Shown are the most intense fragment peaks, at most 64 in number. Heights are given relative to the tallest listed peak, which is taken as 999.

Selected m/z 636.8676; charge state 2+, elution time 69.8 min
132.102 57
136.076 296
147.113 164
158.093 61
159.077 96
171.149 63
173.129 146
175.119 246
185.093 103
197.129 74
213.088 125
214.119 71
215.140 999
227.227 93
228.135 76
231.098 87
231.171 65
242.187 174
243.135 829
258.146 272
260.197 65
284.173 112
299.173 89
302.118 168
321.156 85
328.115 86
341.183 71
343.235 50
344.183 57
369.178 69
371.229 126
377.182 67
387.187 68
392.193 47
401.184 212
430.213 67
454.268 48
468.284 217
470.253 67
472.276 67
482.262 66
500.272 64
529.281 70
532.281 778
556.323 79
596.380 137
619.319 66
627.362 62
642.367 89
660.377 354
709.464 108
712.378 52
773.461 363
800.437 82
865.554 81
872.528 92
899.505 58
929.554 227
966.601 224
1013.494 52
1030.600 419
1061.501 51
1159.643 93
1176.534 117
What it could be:
* IETGVLKP(ox)GMVL | 0.50
* IETGVLKPGM(ox)VL | 0.50
Source protein: Elongation factor 1-alpha (eef1a1l3, Q7ZWA1) | Location: 292-303 | Measured neutral mass: 1271.721 Da
Interpreted peaks under the best match: 132.10 y1; 231.17 y2; 532.28 y5; 660.38 y6; 773.46 y7; 872.53 y8; 929.55 y9; 1030.60 y10; 1159.64 y11; 243.14 b2; 344.18 b3; 500.27 b5; 371.23 b7²⁺; 482.26 b5-H2O; 215.14 a2; 472.28 a5; 159.08 internal TG; 213.09 internal ET-H2O; 231.10 internal ET; 242.19 internal LK; 258.15 internal TGV; 299.17 internal KP(ox)G; 302.12 internal P(ox)GM; 387.19 internal ETGV; 401.18 internal P(ox)GMV; 430.21 internal KP(ox)GM

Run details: Source species: Danio rerio. The study asks how the germline-specific cap-binding protein eIF4E1b stores and represses maternal mRNAs in zebrafish. Interaction partners were identified by anti-GFP immunoprecipitation with mass spectrometry from oocytes and embryos expressing GFP-tagged eIF4E1b or eIF4E1c, with wild-type lysates as bead controls. TMT proteomics of embryo stages and proteomics of mutant gonads were also performed. Enzymatic digestion was performed using trypsin. Fragmented using HCD.